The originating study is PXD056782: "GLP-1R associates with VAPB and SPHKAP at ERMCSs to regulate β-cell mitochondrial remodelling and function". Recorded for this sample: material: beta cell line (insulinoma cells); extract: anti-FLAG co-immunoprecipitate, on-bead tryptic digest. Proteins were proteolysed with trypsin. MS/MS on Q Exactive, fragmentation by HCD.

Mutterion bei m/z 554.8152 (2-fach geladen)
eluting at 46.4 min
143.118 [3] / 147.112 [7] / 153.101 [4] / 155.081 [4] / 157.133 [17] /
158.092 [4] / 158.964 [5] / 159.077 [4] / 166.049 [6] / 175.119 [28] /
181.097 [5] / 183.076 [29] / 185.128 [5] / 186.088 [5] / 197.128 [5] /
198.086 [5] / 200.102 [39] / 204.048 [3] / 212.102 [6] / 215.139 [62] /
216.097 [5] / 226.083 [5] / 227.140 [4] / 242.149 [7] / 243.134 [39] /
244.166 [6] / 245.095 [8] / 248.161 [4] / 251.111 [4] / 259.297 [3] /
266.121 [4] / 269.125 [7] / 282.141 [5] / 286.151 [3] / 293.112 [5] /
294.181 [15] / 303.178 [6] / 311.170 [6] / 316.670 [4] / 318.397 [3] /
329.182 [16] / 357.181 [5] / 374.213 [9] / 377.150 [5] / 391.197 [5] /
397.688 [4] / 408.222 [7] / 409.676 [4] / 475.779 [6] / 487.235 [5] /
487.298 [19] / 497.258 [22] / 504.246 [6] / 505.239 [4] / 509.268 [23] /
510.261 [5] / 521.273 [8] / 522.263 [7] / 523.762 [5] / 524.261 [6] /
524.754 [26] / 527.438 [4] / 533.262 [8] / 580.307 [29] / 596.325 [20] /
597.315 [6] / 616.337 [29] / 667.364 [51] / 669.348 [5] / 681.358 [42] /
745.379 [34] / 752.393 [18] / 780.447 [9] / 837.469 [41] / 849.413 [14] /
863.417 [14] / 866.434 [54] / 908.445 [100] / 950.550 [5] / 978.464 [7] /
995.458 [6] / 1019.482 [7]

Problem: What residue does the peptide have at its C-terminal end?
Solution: That is arginine (R).

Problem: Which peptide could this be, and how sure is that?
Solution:
1) SALGIAVHQGR | 98%

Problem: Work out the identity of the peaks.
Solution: y1-NH3 at 158.092, b2 at 159.077, y1 at 175.119, internal ALG at 242.149, a3 at 244.166, b4-H2O at 311.170, b4 at 329.182, y9++ at 475.779, y4 at 497.258, y5 at 596.325, y6 at 667.364, y7 at 780.447, y8 at 837.469, y9 at 950.550
Looks chimeric with: LENATATNFK [z=2] - y1 at 147.112, b2 at 243.134, y2 at 294.181, y3 at 408.222, y4 at 509.268, y5 at 580.307, y6 at 681.358, y7 at 752.393, y8 at 866.434